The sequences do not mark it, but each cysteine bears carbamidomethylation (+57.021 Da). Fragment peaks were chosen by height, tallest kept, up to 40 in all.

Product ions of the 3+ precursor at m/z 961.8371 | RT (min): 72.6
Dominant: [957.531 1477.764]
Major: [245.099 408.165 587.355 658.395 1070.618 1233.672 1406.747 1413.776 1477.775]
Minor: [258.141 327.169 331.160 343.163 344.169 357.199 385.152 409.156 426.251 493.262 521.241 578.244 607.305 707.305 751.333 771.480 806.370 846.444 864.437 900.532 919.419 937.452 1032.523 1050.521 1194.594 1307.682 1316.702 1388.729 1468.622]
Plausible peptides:
  SVSGLYCGLISGLVPM(+15.99)YIGEIAPTTLR: 0.99
Modified residues: oxidation on M16; Error: -0.9 ppm; Bond coverage: 14 of 26; Measured neutral mass: 2882.489 Da; Residues whose order the peaks leave open: S1-G4, L5-Y6, C7-L9, S11-G12, P15-M16, P23-R27
Peak labels:
- 587.355: y5
- 658.395: y6
- 771.480: y7
- 900.532: y8
- 957.531: y9
- 1070.618: y10
- 1233.672: y11
- 1477.775: y13
- 331.160: b4
- 607.305: b6
- 937.452: b9
- 1050.521: b10
- 1194.594: b12
- 1307.682: b13
- 1406.747: b14
- 1413.776: y13-64
- 806.370: b8-18
- 919.419: b9-18
- 1032.523: b10-18
- 1388.729: b14-18
- 245.099: int PM(+15.99)
- 408.165: int PM(+15.99)Y

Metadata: Protease used: trypsin.